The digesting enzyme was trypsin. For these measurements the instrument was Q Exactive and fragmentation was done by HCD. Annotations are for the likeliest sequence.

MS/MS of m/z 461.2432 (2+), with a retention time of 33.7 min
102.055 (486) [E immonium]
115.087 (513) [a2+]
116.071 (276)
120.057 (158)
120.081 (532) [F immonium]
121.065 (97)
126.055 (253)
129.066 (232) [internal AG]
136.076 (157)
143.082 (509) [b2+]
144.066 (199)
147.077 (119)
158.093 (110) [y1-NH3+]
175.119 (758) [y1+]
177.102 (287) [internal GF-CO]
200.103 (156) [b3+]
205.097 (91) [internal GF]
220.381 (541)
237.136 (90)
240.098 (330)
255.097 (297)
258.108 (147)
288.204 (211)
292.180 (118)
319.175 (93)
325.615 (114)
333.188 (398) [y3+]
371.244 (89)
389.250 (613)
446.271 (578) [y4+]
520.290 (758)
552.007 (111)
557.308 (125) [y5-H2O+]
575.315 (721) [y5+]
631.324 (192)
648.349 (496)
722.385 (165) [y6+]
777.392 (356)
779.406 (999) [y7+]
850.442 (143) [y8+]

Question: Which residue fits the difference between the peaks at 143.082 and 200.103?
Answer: Between the peaks lies a gap of 57.021, matching glycine (G), for which the residue mass is 57.021.

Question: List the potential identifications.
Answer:
#1 AAGFEISAR: 99%

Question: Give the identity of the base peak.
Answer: The ion y7+ accounts for m/z 779.406: the last 7 residues (GFEISAR), charge 1+.